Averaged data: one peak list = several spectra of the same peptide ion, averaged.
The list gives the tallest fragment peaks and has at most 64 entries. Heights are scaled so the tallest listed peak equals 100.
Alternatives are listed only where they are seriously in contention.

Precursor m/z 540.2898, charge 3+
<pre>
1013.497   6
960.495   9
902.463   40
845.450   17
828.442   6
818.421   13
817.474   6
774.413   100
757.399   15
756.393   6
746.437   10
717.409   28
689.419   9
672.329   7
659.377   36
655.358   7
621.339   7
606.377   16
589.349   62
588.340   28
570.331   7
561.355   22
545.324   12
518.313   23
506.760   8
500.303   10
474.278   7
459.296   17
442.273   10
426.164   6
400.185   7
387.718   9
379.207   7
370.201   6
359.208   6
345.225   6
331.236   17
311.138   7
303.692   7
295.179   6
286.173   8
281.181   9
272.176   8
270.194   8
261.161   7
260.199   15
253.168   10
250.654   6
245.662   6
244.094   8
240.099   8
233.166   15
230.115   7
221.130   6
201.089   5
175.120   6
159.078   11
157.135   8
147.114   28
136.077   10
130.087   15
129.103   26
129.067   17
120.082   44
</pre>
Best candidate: LRFTAQGADAEQALK
Certainty: 99%
Modified residues: none
Monoisotopic mass: 1617.8475 Da
Order taken from the database: L1-R2, F3-T4, A8-D9
Fragment annotation: y1 +K = 147.11; y2 +L = 260.20; y3 +A = 331.24; y4 +Q = 459.30; y5 +E = 588.34; y6 +A = 659.38; y9 +GAD = 902.46; b2 +LR = 270.19; b4 +FT = 518.31; b5 +A = 589.35; b5^2 = 295.18; b6 +Q = 717.41; b6^2 = 359.21; b7^2 +G = 387.72; b9 +AD = 960.50; y1-H2O = 129.10; y1-NH3 = 130.09; y4-NH3 = 442.27; y5-H2O = 570.33; y10-H2O^2 = 506.76; b2-NH3 = 253.17; b4-H2O = 500.30; b4-H2O^2 = 250.65; b5-H2O^2 = 286.17; b7-NH3 = 757.40; b7-NH3^2 = 379.21; b8-NH3 = 828.44; a5 = 561.36; a6 = 689.42; int. GA = 129.07; int. AE = 201.09; int. GAD = 244.09; int. AEQA = 400.19; immonium F = 120.08

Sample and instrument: Organism: Escherichia coli. Ion dissociation was performed by HCD.